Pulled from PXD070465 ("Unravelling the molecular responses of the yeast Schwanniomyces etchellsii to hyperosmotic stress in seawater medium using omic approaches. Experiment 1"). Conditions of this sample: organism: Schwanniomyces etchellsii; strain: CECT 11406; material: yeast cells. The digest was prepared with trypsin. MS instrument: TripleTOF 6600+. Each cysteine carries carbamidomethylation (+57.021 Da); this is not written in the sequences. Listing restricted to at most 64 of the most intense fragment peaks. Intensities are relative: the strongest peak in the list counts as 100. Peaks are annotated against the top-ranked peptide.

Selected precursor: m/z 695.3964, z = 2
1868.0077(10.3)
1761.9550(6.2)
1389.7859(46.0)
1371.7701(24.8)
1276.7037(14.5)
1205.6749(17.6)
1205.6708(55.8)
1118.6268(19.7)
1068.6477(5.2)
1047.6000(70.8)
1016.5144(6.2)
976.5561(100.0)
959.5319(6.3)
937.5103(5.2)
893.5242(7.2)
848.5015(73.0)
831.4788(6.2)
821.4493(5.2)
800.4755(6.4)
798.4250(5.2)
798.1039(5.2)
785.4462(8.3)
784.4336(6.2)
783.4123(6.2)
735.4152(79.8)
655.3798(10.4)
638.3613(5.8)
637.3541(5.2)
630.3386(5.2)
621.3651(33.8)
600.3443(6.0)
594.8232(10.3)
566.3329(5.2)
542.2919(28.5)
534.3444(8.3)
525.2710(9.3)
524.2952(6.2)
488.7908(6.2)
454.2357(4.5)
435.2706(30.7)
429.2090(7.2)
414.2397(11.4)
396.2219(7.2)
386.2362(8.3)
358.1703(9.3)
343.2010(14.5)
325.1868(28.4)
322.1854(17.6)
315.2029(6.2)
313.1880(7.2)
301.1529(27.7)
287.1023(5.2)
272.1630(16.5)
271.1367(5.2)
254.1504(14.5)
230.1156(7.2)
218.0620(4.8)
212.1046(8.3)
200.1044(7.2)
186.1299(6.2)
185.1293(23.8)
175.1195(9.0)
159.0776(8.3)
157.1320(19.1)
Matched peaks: 175.12: y1 +R | 322.19: y2 +F | 435.27: y3 +I | 534.34: y4 +V | 621.37: y5 +S | 735.42: y6 +N | 848.50: y7 +L | 976.56: y8 +Q | 488.79: y8 2+ | 1047.60: y9 +A | 524.30: y9 2+ | 1118.63: y10 +A | 1205.67: y11 +S | 1276.70: y12 +A | 185.13: b2 +IA | 272.16: b3 +S | 343.20: b4 +A | 414.24: b5 +A | 542.29: b6 +Q | 655.38: b7 +L | 831.48: y7-NH3 | 959.53: y8-NH3 | 594.82: y11-NH3 2+ | 630.34: y12-NH3 2+ | 254.15: b3-H2O | 325.19: b4-H2O | 396.22: b5-H2O | 525.27: b6-NH3 | 637.35: b7-H2O | 638.36: b7-NH3 | 937.51: b10-H2O | 157.13: a2 | 315.20: a4 | 1389.79: prec | 159.08: int(AS) | 200.10: int(AQ) | 212.10: int(ASA-H2O) | 230.12: int(ASA) | 301.15: int(NSV) | 313.19: int(AQL) | 358.17: int(SAAQ)
Proposed peptides:
1) IASAAQLNSVIFR, probability 99%
Molecular formula: C62H104N18O18
Calculated mass: 1388.7776 Da
Precursor error: +0.5 ppm
Intensity explained: 84%
Precursor neutral mass: 1388.778 Da
Residues the ladder does not order: none